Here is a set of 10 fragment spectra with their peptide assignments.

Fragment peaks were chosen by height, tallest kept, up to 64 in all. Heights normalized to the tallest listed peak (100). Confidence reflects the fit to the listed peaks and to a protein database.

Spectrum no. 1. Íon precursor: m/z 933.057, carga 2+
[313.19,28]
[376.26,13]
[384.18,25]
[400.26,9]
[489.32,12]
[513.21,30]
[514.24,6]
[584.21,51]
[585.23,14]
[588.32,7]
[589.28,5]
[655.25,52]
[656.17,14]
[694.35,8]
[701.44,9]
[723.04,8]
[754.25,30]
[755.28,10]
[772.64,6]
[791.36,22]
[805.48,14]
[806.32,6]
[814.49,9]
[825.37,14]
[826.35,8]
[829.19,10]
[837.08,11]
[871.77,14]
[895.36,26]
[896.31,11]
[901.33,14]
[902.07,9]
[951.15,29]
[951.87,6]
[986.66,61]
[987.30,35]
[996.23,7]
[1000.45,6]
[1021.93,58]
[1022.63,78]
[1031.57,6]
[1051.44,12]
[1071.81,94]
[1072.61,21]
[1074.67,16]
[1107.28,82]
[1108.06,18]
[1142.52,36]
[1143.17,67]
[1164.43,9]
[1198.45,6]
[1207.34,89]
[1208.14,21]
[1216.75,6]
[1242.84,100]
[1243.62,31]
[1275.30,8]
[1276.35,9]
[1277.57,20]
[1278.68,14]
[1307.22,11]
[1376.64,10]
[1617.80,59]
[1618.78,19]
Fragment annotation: y1 at 376.26; y2 at 489.32; y3 at 588.32; y4 at 701.44; y5 at 814.49; y7 at 1074.67; b5 at 791.36; b7 at 1051.44; b8 at 1164.43; b9 at 1277.57; b10 at 1376.64; y10-H2O++ at 694.35; b9 isotope at 1278.68
Rank 1: [TMT6plex]-TEESDFLLLVLK[TMT6plex] (90%)
Share of listed intensity explained: 10%
Organism: Homo sapiens
Order not shown by the fragments: T1-D5, F6-L7

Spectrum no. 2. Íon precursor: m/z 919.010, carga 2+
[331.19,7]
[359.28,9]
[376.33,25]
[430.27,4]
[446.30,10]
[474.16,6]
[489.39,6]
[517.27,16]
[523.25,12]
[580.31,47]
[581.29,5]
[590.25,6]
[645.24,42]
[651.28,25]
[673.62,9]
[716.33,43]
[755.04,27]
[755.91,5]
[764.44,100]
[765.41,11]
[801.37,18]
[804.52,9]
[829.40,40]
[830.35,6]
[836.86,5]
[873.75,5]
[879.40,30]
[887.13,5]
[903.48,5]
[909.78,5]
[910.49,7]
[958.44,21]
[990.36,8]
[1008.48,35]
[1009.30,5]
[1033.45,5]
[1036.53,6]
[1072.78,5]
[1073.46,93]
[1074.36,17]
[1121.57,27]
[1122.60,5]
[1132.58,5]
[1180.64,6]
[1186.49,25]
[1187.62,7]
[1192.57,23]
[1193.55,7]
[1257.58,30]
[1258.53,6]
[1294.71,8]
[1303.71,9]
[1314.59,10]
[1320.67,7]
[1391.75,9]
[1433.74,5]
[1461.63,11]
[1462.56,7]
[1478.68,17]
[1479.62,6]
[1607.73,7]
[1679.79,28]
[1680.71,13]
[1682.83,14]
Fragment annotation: y1 at 376.33; y2 at 523.25; y3 at 580.31; y4 at 651.28; y5 at 764.44; y6 at 879.40; y7 at 1008.48; y8 at 1121.57; y9 at 1192.57; y10 at 1320.67; y11 at 1391.75; y12 at 1478.68; b1 at 359.28; b2 at 446.30; b3 at 517.27; b4 at 645.24; b5 at 716.33; b6 at 829.40; b7 at 958.44; b8 at 1073.46; b9 at 1186.49; b10 at 1257.58; b11 at 1314.59; b12 at 1461.63; y10-NH3 at 1303.71; a1 at 331.19; a6 at 801.37; a12 at 1433.74; y3 isotope at 581.29; y5 isotope at 765.41; b6 isotope at 830.35; y7 isotope at 1009.30; b8 isotope at 1074.36; y8 isotope at 1122.60; b9 isotope at 1187.62; y9 isotope at 1193.55; b10 isotope at 1258.53; b12 isotope at 1462.56; y12 isotope at 1479.62
Rank 1: [TMT6plex]-ESAQAIEDLAGFK[TMT6plex] (99%)
Share of listed intensity explained: 80%
Organism: Homo sapiens
Order not shown by the fragments: none

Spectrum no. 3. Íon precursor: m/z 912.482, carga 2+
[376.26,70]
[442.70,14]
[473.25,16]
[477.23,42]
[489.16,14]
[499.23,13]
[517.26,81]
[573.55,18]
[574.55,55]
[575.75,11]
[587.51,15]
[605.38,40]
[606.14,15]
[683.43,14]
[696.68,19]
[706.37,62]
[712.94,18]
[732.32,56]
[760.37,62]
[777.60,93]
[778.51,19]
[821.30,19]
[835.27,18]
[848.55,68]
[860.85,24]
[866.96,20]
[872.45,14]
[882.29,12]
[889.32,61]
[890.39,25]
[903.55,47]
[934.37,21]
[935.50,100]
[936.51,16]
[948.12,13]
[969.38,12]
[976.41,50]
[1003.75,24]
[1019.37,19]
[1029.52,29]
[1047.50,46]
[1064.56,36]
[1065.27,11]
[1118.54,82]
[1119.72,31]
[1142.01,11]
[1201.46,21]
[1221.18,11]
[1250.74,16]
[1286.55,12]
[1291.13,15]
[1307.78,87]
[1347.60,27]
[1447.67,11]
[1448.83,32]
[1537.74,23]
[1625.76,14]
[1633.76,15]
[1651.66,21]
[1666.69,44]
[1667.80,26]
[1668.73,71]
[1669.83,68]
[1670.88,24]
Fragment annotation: y1 at 376.26; y2 at 477.23; y3 at 605.38; y4 at 706.37; y5 at 777.60; y6 at 848.55; y7 at 935.50; y8 at 1064.56; y9 at 1250.74; y10 at 1307.78; y12 at 1537.74; b3 at 517.26; b5 at 760.37; b6 at 889.32; b7 at 976.41; b8 at 1047.50; b9 at 1118.54; b11 at 1347.60; b3-H2O at 499.23; b8-H2O at 1029.52; b10-H2O at 1201.46; a3 at 489.16; parent-H2O++ at 903.55; y5 isotope at 778.51; b6 isotope at 890.39; y7 isotope at 936.51; b9 isotope at 1119.72
Rank 1: [TMT6plex]-GTEGWESAATQTK[TMT6plex] (99%)
Share of listed intensity explained: 60%
Organism: Homo sapiens
Order not shown by the fragments: T2-E3

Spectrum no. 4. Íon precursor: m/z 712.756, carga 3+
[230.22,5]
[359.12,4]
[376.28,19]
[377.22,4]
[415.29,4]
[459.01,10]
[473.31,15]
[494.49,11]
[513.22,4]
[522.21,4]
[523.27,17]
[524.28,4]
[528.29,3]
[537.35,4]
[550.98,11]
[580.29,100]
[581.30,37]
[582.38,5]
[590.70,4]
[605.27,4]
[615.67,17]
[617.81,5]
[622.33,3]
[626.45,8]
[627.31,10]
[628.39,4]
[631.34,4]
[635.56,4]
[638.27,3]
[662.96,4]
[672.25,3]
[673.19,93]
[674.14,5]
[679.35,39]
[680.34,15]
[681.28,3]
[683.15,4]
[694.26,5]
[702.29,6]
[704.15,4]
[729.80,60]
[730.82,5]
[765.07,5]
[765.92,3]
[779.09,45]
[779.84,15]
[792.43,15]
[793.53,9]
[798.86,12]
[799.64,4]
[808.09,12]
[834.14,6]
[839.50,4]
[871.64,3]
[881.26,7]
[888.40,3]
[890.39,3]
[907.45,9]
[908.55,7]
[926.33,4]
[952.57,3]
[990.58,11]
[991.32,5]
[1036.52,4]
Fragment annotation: y1 at 376.28; y2 at 523.27; y3 at 580.29; y4 at 679.35; y5 at 792.43; y6 at 907.45; y7 at 1036.52; b1 at 359.12; b4++ at 459.01; b5++ at 494.49; b6++ at 550.98; b7++ at 615.67; b8++ at 673.19; b9++ at 729.80; b10++ at 779.09; b11-NH3++ or b11-H2O++ at 798.86; y1 isotope at 377.22; y2 isotope at 524.28; y3 isotope at 581.30; y4 isotope at 680.34; y5 isotope at 793.53
Rank 1: [TMT6plex]-EK[TMT6plex]AEALEDLVGFK[TMT6plex] (99%)
Share of listed intensity explained: 70%
Organism: Homo sapiens
Order not shown by the fragments: K2-E4

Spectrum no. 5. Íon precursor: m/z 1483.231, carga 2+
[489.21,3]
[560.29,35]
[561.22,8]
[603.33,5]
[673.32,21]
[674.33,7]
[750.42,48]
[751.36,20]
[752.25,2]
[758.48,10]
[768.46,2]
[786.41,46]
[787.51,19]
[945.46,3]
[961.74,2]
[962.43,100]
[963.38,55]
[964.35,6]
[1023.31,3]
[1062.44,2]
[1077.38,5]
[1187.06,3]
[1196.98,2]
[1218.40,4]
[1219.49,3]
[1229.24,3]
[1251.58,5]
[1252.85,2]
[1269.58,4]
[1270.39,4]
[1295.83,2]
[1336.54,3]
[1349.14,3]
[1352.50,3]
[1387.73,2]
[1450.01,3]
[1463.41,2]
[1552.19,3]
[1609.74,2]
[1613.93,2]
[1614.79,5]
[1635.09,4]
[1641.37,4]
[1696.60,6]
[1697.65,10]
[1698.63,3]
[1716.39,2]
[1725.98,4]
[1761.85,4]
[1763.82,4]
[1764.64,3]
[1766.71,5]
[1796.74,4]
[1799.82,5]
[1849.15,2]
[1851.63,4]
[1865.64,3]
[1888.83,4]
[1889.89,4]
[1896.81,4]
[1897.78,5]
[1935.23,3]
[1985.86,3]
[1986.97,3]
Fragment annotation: y5 at 489.21; y7 at 603.33; y8 at 750.42; y10 at 962.43; y11 at 1077.38; y13 at 1352.50; y15 at 1609.74; y16 at 1696.60; y18 at 1896.81; b4 at 560.29; b5 at 673.32; b6 at 786.41; b10 at 1269.58; b13 at 1613.93; b15 at 1888.83; y10-NH3 at 945.46; b6-H2O at 768.46; b10-H2O at 1251.58; b16-H2O at 1985.86; a6 at 758.48; b4 isotope at 561.22; b5 isotope at 674.33; y8 isotope at 751.36; b6 isotope at 787.51; y10 isotope at 963.38; b15 isotope at 1889.89; y18 isotope at 1897.78
Rank 1: [TMT6plex]-ASGDLIPWTVSEQFQDPDFGGLSGGR (90%)
Share of listed intensity explained: 78%
Organism: Homo sapiens
Order not shown by the fragments: A1-D4, P7-W8, T9-V10, E12-Q13, F14-Q15, P17-D18, L22-R26

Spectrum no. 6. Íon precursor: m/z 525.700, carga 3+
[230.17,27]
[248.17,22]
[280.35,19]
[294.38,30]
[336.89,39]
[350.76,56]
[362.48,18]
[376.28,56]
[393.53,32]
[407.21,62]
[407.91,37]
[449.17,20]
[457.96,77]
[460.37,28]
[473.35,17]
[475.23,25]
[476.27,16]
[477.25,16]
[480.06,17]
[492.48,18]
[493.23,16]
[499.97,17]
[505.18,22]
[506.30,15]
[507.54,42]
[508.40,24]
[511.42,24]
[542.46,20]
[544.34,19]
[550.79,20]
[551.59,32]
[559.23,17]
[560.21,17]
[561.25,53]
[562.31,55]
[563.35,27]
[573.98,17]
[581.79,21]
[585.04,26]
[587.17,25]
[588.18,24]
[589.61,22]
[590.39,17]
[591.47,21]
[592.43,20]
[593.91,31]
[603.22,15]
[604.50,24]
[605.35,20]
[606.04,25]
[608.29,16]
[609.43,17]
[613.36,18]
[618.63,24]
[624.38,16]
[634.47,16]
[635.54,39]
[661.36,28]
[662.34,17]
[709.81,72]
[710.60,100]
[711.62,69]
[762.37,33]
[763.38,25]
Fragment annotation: y1 at 376.28; y2 at 475.23; y3 at 562.31; y4 at 661.36; y5 at 762.37; b1++ at 294.38; b2++ at 350.76; b3++ at 407.21; b4++ at 457.96; b5++ at 507.54; b6++ at 550.79; y3-H2O at 544.34; y3 isotope at 563.35
Rank 1: [TMT6plex]-K[TMT6plex]IITVSVK[TMT6plex] (99%)
Share of listed intensity explained: 29%
Organism: Homo sapiens
Order not shown by the fragments: none

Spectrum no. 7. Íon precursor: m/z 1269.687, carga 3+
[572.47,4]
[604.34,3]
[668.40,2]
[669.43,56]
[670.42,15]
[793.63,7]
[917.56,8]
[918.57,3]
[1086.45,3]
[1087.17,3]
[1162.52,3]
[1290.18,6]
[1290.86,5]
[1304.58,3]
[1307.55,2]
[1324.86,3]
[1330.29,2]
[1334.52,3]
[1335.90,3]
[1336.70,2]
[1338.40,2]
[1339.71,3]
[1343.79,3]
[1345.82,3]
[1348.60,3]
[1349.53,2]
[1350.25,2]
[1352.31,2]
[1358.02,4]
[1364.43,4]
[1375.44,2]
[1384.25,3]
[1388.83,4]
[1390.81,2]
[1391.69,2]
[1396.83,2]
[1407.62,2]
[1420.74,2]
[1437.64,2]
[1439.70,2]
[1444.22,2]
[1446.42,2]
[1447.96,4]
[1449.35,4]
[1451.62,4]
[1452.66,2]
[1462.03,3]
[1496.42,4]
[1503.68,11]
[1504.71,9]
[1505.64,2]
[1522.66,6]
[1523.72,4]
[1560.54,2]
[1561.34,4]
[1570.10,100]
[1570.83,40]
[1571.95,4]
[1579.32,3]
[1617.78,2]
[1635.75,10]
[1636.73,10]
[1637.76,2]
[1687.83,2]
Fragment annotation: y3 at 572.47; y4 at 669.43; y16++ at 1086.45; b4 at 604.34; b9 at 1162.52; b11 at 1304.58; b12 at 1451.62; b13 at 1522.66; b14 at 1635.75; b21++ at 1290.18; b26++ at 1570.10; b14-H2O at 1617.78; b25-NH3++ or b25-H2O++ at 1503.68; y4 isotope at 670.42; b13 isotope at 1523.72; b14 isotope at 1636.73
Rank 1: [TMT6plex]-GSMVGPFQEAAFALPVSGMDK[TMT6plex]PVFTDPPVK[TMT6plex] (90%)
Share of listed intensity explained: 56%
Organism: Homo sapiens
Order not shown by the fragments: G1-V4, G5-E9, P15-K21, P22-D26, P28-K30

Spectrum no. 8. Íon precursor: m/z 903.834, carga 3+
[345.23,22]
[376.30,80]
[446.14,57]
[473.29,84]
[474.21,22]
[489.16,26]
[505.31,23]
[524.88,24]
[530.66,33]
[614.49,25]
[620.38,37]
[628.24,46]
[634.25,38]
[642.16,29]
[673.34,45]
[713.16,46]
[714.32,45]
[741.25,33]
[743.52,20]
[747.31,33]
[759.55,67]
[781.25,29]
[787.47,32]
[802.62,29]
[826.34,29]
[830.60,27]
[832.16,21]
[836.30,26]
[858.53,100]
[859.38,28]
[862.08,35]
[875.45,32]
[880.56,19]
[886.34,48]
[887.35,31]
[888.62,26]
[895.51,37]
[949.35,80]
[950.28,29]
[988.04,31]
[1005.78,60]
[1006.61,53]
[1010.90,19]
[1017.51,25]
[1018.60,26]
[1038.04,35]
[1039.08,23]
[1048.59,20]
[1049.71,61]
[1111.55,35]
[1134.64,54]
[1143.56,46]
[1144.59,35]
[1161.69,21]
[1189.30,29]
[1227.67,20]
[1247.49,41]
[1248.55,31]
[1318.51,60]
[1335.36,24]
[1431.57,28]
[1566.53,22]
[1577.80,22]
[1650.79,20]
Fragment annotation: y1 at 376.30; y2 at 505.31; y3 at 634.25; y4 at 747.31; y5 at 875.45; y7 at 1143.56; y18++ at 1134.64; b1 at 345.23; b6 at 826.34; y7 isotope at 1144.59
Rank 1: [TMT6plex]-DPASLLASELVQLHMQLEEK[TMT6plex] (99%)
Share of listed intensity explained: 17%
Organism: Homo sapiens
Order not shown by the fragments: A3-L6, A7-L13, H14-M15

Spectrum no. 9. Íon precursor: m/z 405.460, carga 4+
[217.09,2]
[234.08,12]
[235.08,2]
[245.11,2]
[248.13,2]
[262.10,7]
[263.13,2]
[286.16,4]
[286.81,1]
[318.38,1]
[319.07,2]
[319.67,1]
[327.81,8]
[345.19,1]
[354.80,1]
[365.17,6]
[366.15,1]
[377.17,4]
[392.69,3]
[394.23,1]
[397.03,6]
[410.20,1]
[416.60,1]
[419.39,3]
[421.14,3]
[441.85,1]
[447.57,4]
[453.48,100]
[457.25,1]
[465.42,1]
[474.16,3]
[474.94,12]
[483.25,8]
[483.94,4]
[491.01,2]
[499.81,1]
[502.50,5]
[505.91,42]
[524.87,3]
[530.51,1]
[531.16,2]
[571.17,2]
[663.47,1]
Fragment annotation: y5++ at 286.16; y7++ at 419.39; y8++ at 483.25; b6++ at 524.87
Rank 1: [TMT6plex]-NFYQEHPDLAR (90%)
Share of listed intensity explained: 6%
Organism: Homo sapiens
Order not shown by the fragments: N1-Y3, E5-H6, P7-R11

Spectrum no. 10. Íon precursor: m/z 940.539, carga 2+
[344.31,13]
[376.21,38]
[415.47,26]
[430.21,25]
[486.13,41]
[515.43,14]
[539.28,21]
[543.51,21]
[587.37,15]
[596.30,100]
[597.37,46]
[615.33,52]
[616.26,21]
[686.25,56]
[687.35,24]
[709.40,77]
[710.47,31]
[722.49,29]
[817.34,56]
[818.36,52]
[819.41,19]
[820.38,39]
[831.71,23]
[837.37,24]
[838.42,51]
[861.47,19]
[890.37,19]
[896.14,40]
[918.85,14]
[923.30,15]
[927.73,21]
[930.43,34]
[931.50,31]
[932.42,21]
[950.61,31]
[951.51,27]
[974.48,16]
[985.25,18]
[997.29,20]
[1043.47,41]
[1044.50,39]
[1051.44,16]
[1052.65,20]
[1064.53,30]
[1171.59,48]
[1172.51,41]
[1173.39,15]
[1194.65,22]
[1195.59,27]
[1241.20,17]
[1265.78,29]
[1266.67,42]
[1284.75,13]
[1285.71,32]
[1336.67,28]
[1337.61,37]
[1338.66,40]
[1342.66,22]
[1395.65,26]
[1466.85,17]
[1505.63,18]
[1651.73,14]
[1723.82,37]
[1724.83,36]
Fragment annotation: y1 at 376.21; y2 at 539.28; y3 at 596.30; y4 at 709.40; y5 at 837.37; y6 at 950.61; y8 at 1194.65; y9 at 1265.78; b1 at 344.31; b3 at 486.13; b4 at 615.33; b5 at 686.25; b6 at 817.34; b7 at 930.43; b8 at 1043.47; b9 at 1171.59; b10 at 1284.75; y5-NH3 at 820.38; b10-H2O at 1266.67; a4 at 587.37; y3 isotope at 597.37; b4 isotope at 616.26; b5 isotope at 687.35; y4 isotope at 710.47; b9 isotope at 1172.51
Rank 1: [TMT6plex]-NAAEAMLLQLGYK[TMT6plex] (99%)
Share of listed intensity explained: 49%
Organism: Homo sapiens
Order not shown by the fragments: none

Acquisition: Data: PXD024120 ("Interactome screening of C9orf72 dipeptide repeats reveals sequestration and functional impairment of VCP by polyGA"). The sample comes from Homo sapiens. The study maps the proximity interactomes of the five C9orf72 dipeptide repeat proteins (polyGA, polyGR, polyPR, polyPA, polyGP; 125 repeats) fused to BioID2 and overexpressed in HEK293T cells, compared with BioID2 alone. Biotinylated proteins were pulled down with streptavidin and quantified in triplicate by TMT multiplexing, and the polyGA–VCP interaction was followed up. Experimental condition: strain: HEK293T; material: cells; extract: streptavidin pull-down of biotinylated proteins; mixed conditions: BioID2 alone, BioID2-polyGP, -polyGA, -polyPA, -polyGR, -polyPR, pools. Digestion of the proteins employed trypsin. The peptide ions were fragmented by CID; the mass spectrometer was Orbitrap Fusion Lumos. Fragments were measured at unit resolution, so match them within 0.5 m/z.